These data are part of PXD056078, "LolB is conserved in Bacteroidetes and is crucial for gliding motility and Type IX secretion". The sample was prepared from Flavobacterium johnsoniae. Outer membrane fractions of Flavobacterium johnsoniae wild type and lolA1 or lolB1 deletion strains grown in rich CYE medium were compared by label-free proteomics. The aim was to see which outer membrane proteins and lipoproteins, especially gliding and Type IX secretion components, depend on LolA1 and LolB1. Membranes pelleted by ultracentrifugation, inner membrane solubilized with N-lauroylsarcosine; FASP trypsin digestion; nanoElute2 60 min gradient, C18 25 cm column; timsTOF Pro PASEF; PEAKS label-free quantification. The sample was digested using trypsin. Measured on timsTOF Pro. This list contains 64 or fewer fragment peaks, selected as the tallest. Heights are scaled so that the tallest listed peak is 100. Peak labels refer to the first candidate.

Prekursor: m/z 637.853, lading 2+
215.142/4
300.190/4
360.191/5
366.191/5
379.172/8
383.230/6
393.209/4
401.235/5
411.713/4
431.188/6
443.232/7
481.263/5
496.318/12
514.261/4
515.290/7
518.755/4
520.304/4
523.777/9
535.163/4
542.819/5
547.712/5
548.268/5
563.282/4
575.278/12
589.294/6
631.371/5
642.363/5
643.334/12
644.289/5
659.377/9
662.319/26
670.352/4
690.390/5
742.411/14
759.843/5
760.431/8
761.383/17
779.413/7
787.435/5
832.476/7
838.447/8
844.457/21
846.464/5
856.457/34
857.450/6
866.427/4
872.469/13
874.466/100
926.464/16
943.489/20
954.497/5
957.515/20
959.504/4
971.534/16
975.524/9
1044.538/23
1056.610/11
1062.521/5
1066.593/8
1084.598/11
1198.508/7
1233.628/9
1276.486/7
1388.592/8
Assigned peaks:
mz,ion
300.19,b3
360.19,int(PVY)
383.23,y4-H2O
401.24,y4
496.32,b5
515.29,y5
659.38,b6
742.41,b7-H2O
760.43,b7
761.38,y7-H2O
779.41,y7
856.46,b8-H2O
857.45,b8-NH3
874.47,b8
954.50,b9-NH3
957.52,y9-H2O
971.53,b9
975.52,y9
1044.54,y10-H2O
1056.61,a10
1066.59,b10-H2O
1084.60,b10
Candidate: IVSPVYTNPIAT 99%
Mods: none
Elemental formula: C59H95N13O18
Calculated mass: 1273.6918 Da
Share of listed intensity explained: 52%
Species: Flavobacterium johnsoniae